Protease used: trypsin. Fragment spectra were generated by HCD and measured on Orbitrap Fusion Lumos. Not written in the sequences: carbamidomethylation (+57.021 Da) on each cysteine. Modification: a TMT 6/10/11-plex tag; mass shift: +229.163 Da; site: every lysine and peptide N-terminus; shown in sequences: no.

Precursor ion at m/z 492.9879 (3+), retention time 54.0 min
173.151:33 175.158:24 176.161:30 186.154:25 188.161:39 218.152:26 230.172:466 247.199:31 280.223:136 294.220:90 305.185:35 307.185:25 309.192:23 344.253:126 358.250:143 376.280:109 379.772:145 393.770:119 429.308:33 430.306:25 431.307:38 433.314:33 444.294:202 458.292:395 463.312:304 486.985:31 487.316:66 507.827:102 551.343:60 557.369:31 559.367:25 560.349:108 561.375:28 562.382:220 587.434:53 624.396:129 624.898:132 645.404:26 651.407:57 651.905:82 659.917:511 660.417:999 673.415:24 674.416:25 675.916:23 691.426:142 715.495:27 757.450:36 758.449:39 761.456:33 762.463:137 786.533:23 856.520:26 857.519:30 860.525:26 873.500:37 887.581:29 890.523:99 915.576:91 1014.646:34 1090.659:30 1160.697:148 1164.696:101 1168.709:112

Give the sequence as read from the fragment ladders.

A precursor at m/z 492.9879 with charge 3+ means a neutral mass of 1475.942 Da.

y-ion series, C-terminus onward, starting at 19.018 (water plus a proton):
y1 376.280: +357.262 = K(+229.16)
y2 463.312: +87.032 = S
y3 562.382: +99.070 = V
y4 691.426: +129.044 = E
y5 762.463: +71.037 = A
y6 890.523: +128.060 = Q
Final y -> MH+: 586.43 = K(+229.16) with the terminal +229.16

b ladder (N-terminus first), start = proton (1.007):
b1 587.434: +586.427 = K(+229.16) with the terminal +229.16
b2 715.495: +128.061 = Q
b3 786.533: +71.038 = A
b4 915.576: +129.043 = E
b5 1014.646: +99.070 = V
MH+ - H2O - last b ion: 444.29 = maybe K(+229.16) + S; order not shown

The sequence assigned to this spectrum is KQAEVSK, and its computed mass is 1475.928 Da.

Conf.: very strong
Annotation: cleaved tag at 230.17; b4 2+ at 458.29; y2 at 463.31; y3 at 562.38; b2 2+ at 358.25; y4 at 691.43; y5 at 762.46; b3 2+ at 393.77; y1 at 376.28; b5 2+ at 507.83; y6 at 890.52; b4 at 915.58; b1 2+ at 294.22; precursor-NH3 3+ at 487.32; b6 2+ at 551.34; b1 at 587.43; y6-NH3 at 873.50; b5 at 1014.65; precursor-H2O 3+ at 486.99; a4 at 887.58; b2 at 715.50; y4-H2O at 673.42; b3 at 786.53